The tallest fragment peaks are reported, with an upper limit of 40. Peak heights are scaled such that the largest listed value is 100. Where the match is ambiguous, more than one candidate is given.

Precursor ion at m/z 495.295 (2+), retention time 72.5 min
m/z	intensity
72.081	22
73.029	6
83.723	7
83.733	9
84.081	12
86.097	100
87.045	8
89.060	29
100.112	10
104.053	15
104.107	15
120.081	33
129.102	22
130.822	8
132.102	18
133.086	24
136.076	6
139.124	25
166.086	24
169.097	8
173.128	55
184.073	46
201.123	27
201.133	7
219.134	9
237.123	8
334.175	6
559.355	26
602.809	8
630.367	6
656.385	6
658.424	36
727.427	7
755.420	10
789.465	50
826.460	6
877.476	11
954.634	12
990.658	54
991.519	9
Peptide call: SLMVARSIL
Reliability: 0.99
Elemental formula: C43H80N12O12S
Theoretical neutral mass: 988.5739 Da
From protein: A-kinase anchor protein 8-like (AKAP8L, Q9ULX6)
Position in protein: 522-530
Ion assignments: {"V immonium": 72.081, "L/I immonium": 86.097, "M immonium": 104.053, "y1": 132.102, "a2": 173.128, "b2": 201.123, "y5": 559.355, "y6": 658.424, "y7": 789.465}

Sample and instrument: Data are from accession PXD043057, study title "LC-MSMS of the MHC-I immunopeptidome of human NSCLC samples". Taxon: Homo sapiens. Recorded for this sample: material: lung tumor tissue; clinical group: non-small cell lung carcinoma; extract: MHC class I immunoprecipitation (W6/32), eluted peptides. Take into account that no protease digestion was applied to these peptides. MS/MS acquired on orbitrap.